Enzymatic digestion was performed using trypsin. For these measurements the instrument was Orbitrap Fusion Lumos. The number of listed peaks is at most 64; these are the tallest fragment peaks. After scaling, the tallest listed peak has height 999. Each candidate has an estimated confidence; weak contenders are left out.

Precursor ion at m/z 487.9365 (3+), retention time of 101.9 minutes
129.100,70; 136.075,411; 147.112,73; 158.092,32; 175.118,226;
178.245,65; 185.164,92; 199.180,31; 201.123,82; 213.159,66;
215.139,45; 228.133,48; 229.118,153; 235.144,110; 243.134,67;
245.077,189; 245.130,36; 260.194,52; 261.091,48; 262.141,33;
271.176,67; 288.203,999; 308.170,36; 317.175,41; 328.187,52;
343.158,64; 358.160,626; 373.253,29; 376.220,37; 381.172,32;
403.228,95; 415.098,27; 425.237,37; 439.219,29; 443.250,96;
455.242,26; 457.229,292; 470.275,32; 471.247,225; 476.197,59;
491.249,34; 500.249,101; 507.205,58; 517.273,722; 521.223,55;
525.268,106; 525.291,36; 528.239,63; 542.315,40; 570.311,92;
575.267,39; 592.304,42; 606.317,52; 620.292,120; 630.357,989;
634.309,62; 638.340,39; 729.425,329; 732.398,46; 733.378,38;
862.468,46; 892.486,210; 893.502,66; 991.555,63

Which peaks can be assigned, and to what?
175.118,y1
288.203,y2
403.228,y3
517.273,y4
630.357,y5
729.425,y6
892.486,y7
991.555,y8
229.118,b2
358.160,b3
471.247,b4
570.311,b5
733.378,b6
158.092,y1-NH3
271.176,y2-NH3
500.249,y4-NH3
201.123,a2
443.250,a4
542.315,a5
185.164,int(IV-CO)
213.159,int(IV)
215.139,int(EI-CO)
228.133,int(IN)
243.134,int(EI)
245.077,int(DE)
343.158,int(IND)
376.220,int(IVY)
457.229,int(DEIV)
136.075,imm. Y

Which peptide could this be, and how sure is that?
IDEIVYVINDLR, probability 99%